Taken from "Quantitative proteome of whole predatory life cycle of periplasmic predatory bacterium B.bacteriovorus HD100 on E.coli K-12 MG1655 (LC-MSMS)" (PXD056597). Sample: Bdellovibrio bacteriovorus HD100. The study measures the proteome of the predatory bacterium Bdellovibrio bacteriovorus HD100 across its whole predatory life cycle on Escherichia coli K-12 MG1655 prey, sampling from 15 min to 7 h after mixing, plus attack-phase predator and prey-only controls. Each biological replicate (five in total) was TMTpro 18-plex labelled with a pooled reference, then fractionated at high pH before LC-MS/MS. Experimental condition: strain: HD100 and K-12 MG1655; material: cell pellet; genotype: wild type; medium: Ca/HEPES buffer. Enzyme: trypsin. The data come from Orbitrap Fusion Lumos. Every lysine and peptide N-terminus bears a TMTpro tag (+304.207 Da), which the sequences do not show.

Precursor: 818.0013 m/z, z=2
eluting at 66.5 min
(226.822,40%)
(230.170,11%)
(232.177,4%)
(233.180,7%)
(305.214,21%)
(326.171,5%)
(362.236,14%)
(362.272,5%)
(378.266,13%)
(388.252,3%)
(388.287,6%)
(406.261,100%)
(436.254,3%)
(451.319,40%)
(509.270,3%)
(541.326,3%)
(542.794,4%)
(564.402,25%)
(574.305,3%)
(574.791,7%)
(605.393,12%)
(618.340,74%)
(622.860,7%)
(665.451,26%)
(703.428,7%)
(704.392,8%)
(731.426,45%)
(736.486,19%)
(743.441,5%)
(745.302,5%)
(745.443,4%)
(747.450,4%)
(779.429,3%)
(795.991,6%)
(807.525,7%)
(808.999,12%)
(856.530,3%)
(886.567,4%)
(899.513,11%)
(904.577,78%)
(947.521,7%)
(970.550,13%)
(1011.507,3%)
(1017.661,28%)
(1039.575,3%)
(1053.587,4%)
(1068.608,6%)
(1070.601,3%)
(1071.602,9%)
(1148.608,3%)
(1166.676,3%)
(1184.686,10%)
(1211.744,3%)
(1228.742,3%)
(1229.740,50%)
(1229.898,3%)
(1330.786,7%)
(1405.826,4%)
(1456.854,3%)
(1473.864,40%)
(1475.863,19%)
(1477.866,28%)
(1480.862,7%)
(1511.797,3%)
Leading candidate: TPDLPAATLK
Reliability: 99%
PTMs: only the fixed ones
Error: -1.2 ppm
Matched intensity: 66%
Bonds covered: 8 of 9
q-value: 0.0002
Neutral mass: 1633.988 Da
Ions assigned: b1 at 406.26, y6 at 904.58, b3 at 618.34, y9 at 1229.74, b4 at 731.43, y1 at 451.32, y7 at 1017.66, y3 at 665.45, y2 at 564.40, cleaved tag at 305.21, y4 at 736.49, a1 at 378.27, b7 at 970.55, precursor-H2O 2+ at 809.00, b6 at 899.51, b9 at 1184.69, b8 at 1071.60, a4 at 703.43, y5 at 807.53, internal PDL at 326.17, b8-H2O at 1053.59, y6-H2O at 886.57, b9-H2O at 1166.68